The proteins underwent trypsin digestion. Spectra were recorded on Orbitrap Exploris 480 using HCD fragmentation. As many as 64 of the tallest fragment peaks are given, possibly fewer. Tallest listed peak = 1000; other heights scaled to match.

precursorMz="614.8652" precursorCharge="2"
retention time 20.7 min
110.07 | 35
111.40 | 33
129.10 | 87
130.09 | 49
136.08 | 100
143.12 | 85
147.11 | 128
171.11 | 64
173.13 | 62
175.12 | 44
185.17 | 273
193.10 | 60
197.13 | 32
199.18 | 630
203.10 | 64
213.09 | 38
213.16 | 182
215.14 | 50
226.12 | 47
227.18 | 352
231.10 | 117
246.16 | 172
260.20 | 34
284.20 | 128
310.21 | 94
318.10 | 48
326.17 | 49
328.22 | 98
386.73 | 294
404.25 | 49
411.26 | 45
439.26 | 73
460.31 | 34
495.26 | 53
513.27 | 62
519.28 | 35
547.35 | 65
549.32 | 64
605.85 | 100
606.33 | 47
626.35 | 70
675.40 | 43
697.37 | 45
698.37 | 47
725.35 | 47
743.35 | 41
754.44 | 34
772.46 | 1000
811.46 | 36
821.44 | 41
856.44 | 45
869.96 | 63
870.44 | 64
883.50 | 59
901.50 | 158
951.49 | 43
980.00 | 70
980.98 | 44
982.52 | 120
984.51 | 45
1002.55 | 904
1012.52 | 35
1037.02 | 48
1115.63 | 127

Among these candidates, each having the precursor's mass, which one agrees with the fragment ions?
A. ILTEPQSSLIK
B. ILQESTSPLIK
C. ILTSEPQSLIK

Option A.

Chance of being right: 99%
Identified fragments:
  129.10 y(1)-H2O
  130.09 y(1)-NH3
  147.11 y(1)
  197.13 LT-H2O internal
  199.18 a(2)
  203.10 TE-CO internal
  213.09 TE-H2O internal
  215.14 LT internal
  226.12 PQ internal
  227.18 b(2)
  231.10 TE internal
  260.20 y(2)
  310.21 b(3)-H2O
  328.22 b(3)
  386.73 y(7)²⁺
  439.26 b(4)-H2O
  460.31 y(4)
  513.27 PQSSL internal
  547.35 y(5)
  549.32 y(10)-H2O²⁺
  605.85 parent-H2O²⁺
  626.35 PQSSLI internal
  675.40 y(6)
  772.46 y(7)
  856.44 b(8)
  883.50 y(8)-H2O
  901.50 y(8)
  1002.55 y(9)
  1115.63 y(10)